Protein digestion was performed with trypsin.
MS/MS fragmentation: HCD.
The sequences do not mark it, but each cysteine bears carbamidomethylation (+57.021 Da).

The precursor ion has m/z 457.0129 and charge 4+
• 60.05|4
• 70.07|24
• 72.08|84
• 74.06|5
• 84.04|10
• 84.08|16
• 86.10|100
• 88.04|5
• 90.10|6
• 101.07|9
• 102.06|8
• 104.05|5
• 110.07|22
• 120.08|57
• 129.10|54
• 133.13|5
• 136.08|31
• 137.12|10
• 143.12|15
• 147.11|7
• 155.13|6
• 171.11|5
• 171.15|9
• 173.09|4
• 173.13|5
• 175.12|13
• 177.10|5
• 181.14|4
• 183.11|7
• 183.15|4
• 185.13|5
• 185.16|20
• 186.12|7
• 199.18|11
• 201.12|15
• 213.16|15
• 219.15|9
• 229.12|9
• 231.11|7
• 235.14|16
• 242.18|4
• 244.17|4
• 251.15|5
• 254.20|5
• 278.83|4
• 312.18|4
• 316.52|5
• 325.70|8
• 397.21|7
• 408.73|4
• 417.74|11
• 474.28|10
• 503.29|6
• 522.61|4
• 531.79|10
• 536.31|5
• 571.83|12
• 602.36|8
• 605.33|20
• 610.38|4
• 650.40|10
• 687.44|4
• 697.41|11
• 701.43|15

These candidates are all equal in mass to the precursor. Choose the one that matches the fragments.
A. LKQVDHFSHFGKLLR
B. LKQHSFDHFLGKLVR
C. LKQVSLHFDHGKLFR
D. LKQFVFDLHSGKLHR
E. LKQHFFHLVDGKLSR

Option D: LKQFVFDLHSGKLHR.

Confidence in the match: 99%
Assigned peaks: 175.12 -> y1+, 312.18 -> y2+, 610.38 -> y5+, 697.41 -> y6+, 417.74 -> y7++, 278.83 -> y7+++, 474.28 -> y8++, 316.52 -> y8+++, 531.79 -> y9++, 605.33 -> y10++, 242.18 -> b2+, 408.73 -> y7-H2O++, 186.12 -> internal GK, 201.12 -> internal DL-CO, 229.12 -> internal DL, 251.15 -> internal LH, 60.05 -> S immonium, 72.08 -> V immonium, 84.04 -> Q-NH3 immonium, 84.08 -> K-NH3 immonium, 86.10 -> L/I immonium, 88.04 -> D immonium, 101.07 -> Q immonium, 110.07 -> H immonium, 120.08 -> F immonium